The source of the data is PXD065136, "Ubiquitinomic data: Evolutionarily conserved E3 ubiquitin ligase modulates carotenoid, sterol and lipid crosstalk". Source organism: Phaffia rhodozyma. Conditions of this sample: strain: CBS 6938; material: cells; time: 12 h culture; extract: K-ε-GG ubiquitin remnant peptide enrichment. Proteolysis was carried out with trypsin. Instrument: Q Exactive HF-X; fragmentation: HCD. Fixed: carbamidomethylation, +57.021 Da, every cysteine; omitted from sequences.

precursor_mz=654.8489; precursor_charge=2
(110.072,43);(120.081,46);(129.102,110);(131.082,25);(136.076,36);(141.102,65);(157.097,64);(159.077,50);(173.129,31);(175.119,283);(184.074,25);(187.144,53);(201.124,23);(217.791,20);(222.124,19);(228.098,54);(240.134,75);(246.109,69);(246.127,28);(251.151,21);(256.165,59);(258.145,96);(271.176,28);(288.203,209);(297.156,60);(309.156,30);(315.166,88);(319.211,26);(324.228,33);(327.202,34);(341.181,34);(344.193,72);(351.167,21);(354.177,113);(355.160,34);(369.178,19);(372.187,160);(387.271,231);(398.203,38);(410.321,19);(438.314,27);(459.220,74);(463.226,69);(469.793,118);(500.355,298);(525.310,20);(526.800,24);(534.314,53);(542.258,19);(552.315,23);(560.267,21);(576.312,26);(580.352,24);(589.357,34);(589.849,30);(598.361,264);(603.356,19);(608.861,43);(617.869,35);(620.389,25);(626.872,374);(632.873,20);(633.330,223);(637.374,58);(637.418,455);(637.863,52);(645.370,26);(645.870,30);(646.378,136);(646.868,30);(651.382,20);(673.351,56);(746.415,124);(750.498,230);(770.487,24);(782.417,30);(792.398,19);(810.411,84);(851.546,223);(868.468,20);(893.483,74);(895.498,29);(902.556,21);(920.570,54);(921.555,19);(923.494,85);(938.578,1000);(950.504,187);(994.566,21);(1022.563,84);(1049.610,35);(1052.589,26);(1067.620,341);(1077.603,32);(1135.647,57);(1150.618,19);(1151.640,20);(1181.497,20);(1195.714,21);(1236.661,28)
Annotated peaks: 175.119 [y1 +R], 463.226 [y5], 576.312 [y6 +L], 633.330 [y7 +G], 746.415 [y8 +I], 893.483 [y9 +F], 950.504 [y10 +G], 1150.618 [y12 +SL], 159.077 [b2 +SA], 246.109 [b3 +S], 228.098 [b3-H2O], 341.181 [b4-H2O], 398.203 [b5-H2O], 131.082 [a2], 120.081 [immonium F]
Proposed peptide: SASLGFIGLGSSGR
Conf.: 99%
Competing matches: none
Precursor mass error: -0.1 ppm
Intensity explained: 16%
Cleavages seen: 9 of 13
Protein's organism: Phaffia rhodozyma
Observed mass: 1307.683 Da
Order not shown by the fragments: S1-A2, G10-G13